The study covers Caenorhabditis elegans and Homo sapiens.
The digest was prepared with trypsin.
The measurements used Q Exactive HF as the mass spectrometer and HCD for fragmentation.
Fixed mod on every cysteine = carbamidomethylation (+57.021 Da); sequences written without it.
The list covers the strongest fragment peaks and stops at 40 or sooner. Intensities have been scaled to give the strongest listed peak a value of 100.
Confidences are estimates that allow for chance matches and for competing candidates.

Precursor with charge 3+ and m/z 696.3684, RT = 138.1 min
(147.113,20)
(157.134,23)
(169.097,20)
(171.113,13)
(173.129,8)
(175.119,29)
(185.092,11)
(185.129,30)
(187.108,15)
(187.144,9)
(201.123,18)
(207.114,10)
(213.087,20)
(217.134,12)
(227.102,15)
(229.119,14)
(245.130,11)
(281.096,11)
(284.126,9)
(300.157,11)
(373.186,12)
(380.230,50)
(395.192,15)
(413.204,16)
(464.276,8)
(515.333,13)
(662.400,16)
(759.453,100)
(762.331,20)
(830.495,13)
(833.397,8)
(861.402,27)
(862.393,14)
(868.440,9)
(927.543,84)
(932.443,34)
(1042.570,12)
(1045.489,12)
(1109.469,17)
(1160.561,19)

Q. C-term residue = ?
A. R, that is, arginine.

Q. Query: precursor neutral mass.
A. Mass (neutral) 2086.083 Da, computed as (m/z − 1.00728) × 3.

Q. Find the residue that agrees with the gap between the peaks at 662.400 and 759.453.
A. The residue matching the gap of 97.053 is proline (P), residue mass 97.053.

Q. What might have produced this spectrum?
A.
#1 KLDM[+15.9949]EEVAIDPAPFQLVR | high

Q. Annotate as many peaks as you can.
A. 157.134 internal AI-CO; 169.097 internal PA; 171.113 internal VA; 175.119 y1; 185.092 internal DP-CO; 185.129 internal AI; 201.123 internal LD-CO; 213.087 internal DP; 217.134 internal PF-CO; 229.119 internal LD; 245.130 internal PF; 284.126 internal DPA; 300.157 internal EVA; 373.186 internal PFQ; 380.230 y6(2+); 464.276 y8(2+); 515.333 y4; 662.400 y5; 759.453 y6; 762.331 b6; 830.495 y7; 861.402 b7; 868.440 b8-CH4SO; 927.543 y8; 932.443 b8; 1042.570 y9; 1160.561 b10